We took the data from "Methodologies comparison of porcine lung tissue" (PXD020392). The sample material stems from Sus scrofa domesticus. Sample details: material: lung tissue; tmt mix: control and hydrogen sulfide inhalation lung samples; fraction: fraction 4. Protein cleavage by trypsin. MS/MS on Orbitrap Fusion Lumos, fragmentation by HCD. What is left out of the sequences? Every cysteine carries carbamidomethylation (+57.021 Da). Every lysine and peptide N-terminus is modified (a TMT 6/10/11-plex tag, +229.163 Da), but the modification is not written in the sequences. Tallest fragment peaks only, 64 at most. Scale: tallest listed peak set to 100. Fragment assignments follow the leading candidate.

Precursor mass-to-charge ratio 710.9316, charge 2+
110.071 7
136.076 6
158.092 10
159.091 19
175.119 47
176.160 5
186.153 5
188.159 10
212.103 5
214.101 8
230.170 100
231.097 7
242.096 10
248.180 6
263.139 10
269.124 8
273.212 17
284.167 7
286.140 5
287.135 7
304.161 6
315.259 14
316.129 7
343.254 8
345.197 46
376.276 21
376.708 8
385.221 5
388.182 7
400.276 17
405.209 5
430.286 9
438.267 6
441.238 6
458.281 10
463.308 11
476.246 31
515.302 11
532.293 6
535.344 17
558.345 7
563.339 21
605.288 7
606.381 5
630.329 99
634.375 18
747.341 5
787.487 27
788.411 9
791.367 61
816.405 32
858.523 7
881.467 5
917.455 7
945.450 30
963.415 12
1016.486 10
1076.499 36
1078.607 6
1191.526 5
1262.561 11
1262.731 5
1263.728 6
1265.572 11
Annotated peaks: 376.276 is y1 +K, 463.308 is y2 +S, 787.487 is y5 +PNL, 858.523 is y6 +A, 1078.607 is y8 +GY, 343.254 is b1 +I, 400.276 is b2 +G, 563.339 is b3 +Y, 634.375 is b4 +A, 315.259 is a1, 535.344 is a3, 606.381 is a4, 136.076 is immonium Y, 230.170 is tag ion
Proposed peptides:
#1 IGYAPNLSK (very high, 99%)
Modifications: only the fixed ones; Elemental formula: C60[13C]8H111N13[15N]2O17; Calculated monoisotopic mass: 1419.8491 Da; Explained intensity: 28%; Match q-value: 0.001; Residues the ladder does not order: P5-L7